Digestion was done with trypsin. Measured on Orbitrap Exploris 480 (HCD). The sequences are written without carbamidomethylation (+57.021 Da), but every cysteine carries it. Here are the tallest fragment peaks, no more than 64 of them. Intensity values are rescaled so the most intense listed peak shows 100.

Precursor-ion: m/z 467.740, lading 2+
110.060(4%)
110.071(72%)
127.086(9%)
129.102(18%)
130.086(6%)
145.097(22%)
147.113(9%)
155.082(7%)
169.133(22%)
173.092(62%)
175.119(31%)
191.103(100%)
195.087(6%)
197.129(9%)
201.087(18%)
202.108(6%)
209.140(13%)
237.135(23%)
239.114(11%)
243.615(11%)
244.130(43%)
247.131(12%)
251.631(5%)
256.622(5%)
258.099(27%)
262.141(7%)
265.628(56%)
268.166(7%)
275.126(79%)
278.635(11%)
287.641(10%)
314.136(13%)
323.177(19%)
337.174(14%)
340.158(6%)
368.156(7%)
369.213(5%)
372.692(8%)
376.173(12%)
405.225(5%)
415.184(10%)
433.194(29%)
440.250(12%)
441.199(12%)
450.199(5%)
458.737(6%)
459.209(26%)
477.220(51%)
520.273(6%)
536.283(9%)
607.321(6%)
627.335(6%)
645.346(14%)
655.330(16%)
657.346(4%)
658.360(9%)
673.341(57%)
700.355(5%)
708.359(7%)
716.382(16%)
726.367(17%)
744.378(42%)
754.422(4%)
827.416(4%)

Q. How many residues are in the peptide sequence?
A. Peptide length = 9 residues.

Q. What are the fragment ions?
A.
* 191.103 = y2 +TA
* 262.141 = y3 +A
* 275.126 = b2 +HH
* 376.173 = b3 +T
* 477.220 = b4 +T
* 239.114 = b4^2+
* 287.641 = b5^2+ +P
* 673.341 = b6 +V
* 337.174 = b6^2+
* 744.378 = b7 +A
* 372.692 = b7^2+
* 173.092 = y2-H2O
* 244.130 = y3-H2O
* 440.250 = y5-H2O
* 459.209 = b4-H2O
* 278.635 = b5-H2O^2+
* 655.330 = b6-H2O
* 726.367 = b7-H2O
* 827.416 = b8-H2O
* 247.131 = a2
* 645.346 = a6
* 716.382 = a7
* 458.737 = parent-H2O^2+
* 169.133 = int PV-CO
* 197.129 = int PV
* 268.166 = int PVA
* 369.213 = int TPVA
* 110.071 = immonium H

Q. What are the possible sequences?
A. {"HHTTPVATA": "99%"}

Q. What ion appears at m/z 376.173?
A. For m/z 376.173, the assignment is b3: the first 3 residues (HHT), charge 1+.